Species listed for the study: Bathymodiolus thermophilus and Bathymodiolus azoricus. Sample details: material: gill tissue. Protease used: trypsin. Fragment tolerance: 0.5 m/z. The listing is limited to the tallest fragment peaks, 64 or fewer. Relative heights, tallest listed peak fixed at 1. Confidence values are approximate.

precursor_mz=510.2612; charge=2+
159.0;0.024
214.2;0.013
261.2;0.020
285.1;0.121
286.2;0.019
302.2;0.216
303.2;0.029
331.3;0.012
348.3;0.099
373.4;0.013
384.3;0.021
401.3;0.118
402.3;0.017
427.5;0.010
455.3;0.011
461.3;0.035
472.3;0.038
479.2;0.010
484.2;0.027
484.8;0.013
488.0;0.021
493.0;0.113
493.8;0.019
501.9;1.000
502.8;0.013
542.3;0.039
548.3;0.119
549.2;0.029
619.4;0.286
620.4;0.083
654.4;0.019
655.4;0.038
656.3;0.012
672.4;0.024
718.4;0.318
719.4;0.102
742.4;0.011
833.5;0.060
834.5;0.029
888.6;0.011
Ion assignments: 261.2 y2; 348.3 y3; 461.3 y4; 548.3 y5; 619.4 y6; 718.4 y7; 833.5 y8; 302.2 b2; 401.3 b3; 472.3 b4; 672.4 b6; 285.1 b2-NH3; 384.3 b3-NH3; 542.3 b5-NH3; 654.4 b6-H2O; 655.4 b6-NH3; 402.3 b3 isotope; 549.2 y5 isotope; 620.4 y6 isotope; 656.3 b6-NH3 isotope; 719.4 y7 isotope; 834.5 y8 isotope
Possible peptides:
  WDVASISNK, 99%
Calculated monoisotopic mass: 1018.5084 Da | Share of listed intensity explained: 57% | Bond coverage: 7 of 8 | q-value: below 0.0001 | Measured neutral mass: 1018.508 Da